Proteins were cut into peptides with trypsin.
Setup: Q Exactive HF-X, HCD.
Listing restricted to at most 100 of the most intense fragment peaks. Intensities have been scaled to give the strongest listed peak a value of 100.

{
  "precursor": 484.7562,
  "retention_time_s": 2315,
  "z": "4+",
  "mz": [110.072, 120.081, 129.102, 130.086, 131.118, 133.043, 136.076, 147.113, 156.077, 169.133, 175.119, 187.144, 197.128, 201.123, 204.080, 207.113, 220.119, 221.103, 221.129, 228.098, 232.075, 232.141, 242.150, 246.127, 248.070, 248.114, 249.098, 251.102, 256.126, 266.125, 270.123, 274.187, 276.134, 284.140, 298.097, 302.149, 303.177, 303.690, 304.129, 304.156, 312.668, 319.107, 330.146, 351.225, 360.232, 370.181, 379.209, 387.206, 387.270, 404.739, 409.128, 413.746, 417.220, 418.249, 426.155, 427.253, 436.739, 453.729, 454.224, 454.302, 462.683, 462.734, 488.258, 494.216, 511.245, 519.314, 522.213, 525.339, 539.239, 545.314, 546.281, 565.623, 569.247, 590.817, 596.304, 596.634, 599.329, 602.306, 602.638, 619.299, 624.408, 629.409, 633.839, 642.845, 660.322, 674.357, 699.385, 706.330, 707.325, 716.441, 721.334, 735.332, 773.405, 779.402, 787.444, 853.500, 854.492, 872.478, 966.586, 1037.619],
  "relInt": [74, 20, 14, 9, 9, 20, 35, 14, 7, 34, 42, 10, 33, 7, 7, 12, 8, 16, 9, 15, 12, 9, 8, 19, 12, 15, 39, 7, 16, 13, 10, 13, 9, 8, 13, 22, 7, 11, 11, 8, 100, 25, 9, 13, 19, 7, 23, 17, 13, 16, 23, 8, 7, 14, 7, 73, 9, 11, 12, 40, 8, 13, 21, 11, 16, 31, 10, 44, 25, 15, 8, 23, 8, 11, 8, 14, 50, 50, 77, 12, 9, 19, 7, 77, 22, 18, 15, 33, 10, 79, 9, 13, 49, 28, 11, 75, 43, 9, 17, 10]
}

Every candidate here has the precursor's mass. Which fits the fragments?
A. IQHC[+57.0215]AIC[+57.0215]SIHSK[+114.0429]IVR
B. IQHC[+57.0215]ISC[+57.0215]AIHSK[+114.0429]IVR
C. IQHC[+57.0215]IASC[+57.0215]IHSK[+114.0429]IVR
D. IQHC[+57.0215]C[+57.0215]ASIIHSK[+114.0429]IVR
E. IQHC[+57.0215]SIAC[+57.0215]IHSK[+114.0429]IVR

B: IQHC[+57.0215]ISC[+57.0215]AIHSK[+114.0429]IVR. Matches (b and y ions) = 15 for A, 20 for B, 16 for C, 15 for D and 17 for E.

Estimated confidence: 0.99
Peak assignments:
imm(H)	110.072
imm(C(cam))	133.043
y1	175.119
b2	242.150
b4(2+)	270.123
y2	274.187
internal-SC[+57.0215]A	319.107
b6(2+)	370.181
b3	379.209
y3	387.270
y6-H2O(2+)	418.249
internal-QHC[+57.0215]	426.155
y6(2+)	427.253
a4	511.245
y8(2+)	519.314
b4-NH3	522.213
b4	539.239
y13(3+)	565.623
y9-NH3(2+)	590.817
y9(2+)	599.329
y4	629.409
y10-H2O(2+)	633.839
y10(2+)	642.845
y11(2+)	699.385
y5	716.441
y12(2+)	779.402
y6	853.500
y7	966.586
y8	1037.619
Probable co-eluting peptide: HTKPGLLSMANAGR [z=3] - y2 232.141, y3 303.177, y4 417.220, y5 488.258, y6 619.299, y7 706.330